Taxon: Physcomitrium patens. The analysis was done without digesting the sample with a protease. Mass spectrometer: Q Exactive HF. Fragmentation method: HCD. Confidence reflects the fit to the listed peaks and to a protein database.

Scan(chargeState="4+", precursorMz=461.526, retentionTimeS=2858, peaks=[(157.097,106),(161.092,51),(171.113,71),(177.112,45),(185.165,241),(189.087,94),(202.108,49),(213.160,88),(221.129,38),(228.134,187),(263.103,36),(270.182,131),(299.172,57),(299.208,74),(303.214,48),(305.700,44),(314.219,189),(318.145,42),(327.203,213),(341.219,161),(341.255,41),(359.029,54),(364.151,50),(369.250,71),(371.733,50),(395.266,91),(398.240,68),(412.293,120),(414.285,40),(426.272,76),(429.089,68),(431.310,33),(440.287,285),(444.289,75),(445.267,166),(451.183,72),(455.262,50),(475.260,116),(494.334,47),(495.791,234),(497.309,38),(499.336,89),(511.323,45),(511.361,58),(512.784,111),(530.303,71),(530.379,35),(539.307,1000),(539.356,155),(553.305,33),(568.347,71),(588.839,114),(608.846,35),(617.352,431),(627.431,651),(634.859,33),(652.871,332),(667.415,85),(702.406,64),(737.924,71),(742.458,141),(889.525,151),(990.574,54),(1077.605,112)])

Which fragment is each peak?
157.097 [int GV] | 161.092 [int ST-CO] | 171.113 [int IG] | 185.165 [a2] | 189.087 [int ST] | 213.160 [b2] | 228.134 [int GVA] | 263.103 [int FD] | 270.182 [b3] | 299.172 [int AVAG] | 303.214 [y2] | 314.219 [y5++] | 327.203 [int GVAV] | 341.219 [int IGVA] | 341.255 [a4] | 364.151 [int TFD] | 369.250 [b4] | 371.733 [y6++] | 412.293 [a5] | 414.285 [y3-NH3] | 431.310 [y3] | 440.287 [b5] | 445.267 [y7++] | 451.183 [int STFD] | 495.791 [y8++] | 511.361 [a6] | 530.303 [y9-H2O++] | 530.379 [y4] | 539.307 [y9++] | 539.356 [b6] | 588.839 [y10++] | 617.352 [y11++] | 627.431 [y5] | 652.871 [y12++] | 667.415 [b8] | 702.406 [y13++] | 737.924 [y14++] | 742.458 [y6] | 889.525 [y7] | 990.574 [y8] | 1077.605 [y9]

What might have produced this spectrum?
VIGVAVAGVSTFDPVKRK
How sure: high

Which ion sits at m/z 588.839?
m/z 588.839 corresponds to y10++, i.e. the last 10 residues (VSTFDPVKRK), charge 2+.

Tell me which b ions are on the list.
b2, b3, b4, b5, b6 and b8.